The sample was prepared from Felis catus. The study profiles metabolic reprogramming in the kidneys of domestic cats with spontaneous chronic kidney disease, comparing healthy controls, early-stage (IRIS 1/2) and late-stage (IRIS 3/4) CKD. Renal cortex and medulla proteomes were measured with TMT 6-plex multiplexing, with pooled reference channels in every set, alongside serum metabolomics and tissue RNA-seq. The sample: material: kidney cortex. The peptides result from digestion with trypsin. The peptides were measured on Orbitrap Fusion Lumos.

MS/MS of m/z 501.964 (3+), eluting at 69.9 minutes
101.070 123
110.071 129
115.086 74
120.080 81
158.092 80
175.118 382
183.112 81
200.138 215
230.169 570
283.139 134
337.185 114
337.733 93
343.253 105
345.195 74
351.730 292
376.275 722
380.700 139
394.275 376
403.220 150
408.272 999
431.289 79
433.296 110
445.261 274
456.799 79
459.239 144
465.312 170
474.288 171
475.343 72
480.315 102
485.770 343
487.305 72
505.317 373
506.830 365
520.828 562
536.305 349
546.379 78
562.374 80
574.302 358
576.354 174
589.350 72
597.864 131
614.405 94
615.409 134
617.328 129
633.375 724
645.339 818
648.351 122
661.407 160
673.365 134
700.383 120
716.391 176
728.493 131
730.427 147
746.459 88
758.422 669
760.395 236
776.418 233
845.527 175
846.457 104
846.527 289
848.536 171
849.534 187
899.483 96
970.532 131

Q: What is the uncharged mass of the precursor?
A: Applying (m/z − 1.00728) × 3 yields 1502.870 Da.

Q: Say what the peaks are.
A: y1 = 376.28; y2 = 505.32; y3 = 576.35; y4 = 633.38; y5 = 746.46; b3 = 445.26; b4 = 574.30; b5 = 645.34; b6 = 758.42; y2-18 = 487.31; a6 = 730.43; whole tag = 230.17

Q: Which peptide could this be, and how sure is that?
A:
1) (tmt)-TGGEALLGAEK(tmt) (firm, 99%)

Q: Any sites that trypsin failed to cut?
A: No missed sites.

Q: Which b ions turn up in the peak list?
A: b3, b4, b5 and b6.

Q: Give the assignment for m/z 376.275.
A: Assignment for m/z 376.275: y1, i.e. the last residue (K), charge 1+.